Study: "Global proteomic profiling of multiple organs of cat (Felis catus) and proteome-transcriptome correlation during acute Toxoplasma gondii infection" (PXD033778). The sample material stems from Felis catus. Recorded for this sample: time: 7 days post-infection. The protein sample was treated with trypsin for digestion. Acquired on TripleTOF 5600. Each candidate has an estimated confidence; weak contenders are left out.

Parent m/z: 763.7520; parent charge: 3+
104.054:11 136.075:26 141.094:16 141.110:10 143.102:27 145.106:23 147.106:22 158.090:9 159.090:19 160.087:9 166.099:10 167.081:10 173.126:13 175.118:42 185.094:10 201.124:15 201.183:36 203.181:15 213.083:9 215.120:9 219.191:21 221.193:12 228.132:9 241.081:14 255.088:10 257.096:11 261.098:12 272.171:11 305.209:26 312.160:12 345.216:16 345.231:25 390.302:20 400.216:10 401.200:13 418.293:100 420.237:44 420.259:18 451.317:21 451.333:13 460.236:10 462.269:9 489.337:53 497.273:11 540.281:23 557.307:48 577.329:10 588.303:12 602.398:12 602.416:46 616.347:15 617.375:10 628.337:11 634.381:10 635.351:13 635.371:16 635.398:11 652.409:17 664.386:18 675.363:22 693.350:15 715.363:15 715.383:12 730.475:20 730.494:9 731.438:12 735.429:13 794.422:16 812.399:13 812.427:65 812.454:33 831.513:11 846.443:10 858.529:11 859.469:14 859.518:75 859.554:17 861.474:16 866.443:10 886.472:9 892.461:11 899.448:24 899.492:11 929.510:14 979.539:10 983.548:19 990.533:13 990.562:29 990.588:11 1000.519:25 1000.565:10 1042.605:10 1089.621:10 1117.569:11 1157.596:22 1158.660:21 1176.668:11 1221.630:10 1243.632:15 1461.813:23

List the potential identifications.
1) [+304.2054]-LAIQEMVSLTSPSAPPTSR: 0.99

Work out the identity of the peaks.
mz,ion
418.29,b1
859.52,b5
812.43,y8
489.34,b2
557.31,y5
602.42,b3
175.12,y1
990.56,b6
1000.52,y10
899.45,y9
540.28,y5-NH3
1158.66,b8-H2O
730.48,b4
390.30,a1
794.42,y8-H2O
715.38,y7
1176.67,b8
628.34,y6
892.46,y17-NH3(2+)
104.05,immonium M
1089.62,b7
158.09,y1-NH3